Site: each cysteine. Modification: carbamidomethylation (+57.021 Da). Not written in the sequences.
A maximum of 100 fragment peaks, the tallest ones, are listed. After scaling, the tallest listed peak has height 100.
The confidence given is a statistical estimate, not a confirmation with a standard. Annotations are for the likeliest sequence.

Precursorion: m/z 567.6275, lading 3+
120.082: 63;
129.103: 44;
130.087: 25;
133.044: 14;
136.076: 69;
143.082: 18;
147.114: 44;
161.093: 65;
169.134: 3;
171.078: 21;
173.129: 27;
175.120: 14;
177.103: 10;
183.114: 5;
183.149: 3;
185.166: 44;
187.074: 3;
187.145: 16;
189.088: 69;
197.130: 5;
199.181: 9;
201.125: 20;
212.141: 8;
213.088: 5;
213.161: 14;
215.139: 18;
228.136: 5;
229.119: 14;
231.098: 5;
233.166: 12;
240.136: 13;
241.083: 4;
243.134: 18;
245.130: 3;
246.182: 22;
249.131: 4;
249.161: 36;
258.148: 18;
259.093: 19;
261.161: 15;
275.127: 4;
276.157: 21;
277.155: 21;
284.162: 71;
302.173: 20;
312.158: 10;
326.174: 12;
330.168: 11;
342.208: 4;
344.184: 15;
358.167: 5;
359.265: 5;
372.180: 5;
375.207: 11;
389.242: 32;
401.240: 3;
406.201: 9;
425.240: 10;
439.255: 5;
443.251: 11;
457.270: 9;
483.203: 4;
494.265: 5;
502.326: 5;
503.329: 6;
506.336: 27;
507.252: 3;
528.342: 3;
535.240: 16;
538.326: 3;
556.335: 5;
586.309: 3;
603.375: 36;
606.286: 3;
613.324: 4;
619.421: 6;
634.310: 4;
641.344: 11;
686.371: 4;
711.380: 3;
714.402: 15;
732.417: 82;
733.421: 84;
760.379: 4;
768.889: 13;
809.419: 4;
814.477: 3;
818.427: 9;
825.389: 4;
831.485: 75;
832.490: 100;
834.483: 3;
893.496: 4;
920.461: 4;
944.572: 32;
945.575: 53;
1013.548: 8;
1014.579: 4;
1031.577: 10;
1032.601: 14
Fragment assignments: 120.08 imm F, 129.10 y1-H2O, 130.09 y1-NH3, 133.04 imm C(cam), 136.08 imm Y, 147.11 y1, 246.18 y2, 249.16 a2, 277.16 b2, 359.27 y3, 406.20 b3, 506.34 y4, 535.24 b4, 619.42 y5, 634.31 b5, 893.50 y7
Best hit: YLEEVSSCNIFIVK
Match confidence: 0.99
Other contenders: nothing close
Formula: C77H121N17O24S
Theoretical neutral mass: 1699.8491 Da
Error: +6.8 ppm
Intensity explained: 23%
Backbone bonds with an ion: 10 of 13
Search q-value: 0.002
Residues whose order the peaks leave open: Y1-L2, C8-N9

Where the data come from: Organism of origin: Arabidopsis thaliana. Experimental condition: strain: Col-0; genotype: wild type; material: seedlings (cotyledons); treatment: none (no lincomycin); time: 6 days after sowing; extract: soluble protein fraction. The peptides come from proteins digested with trypsin. Spectra from Q Exactive.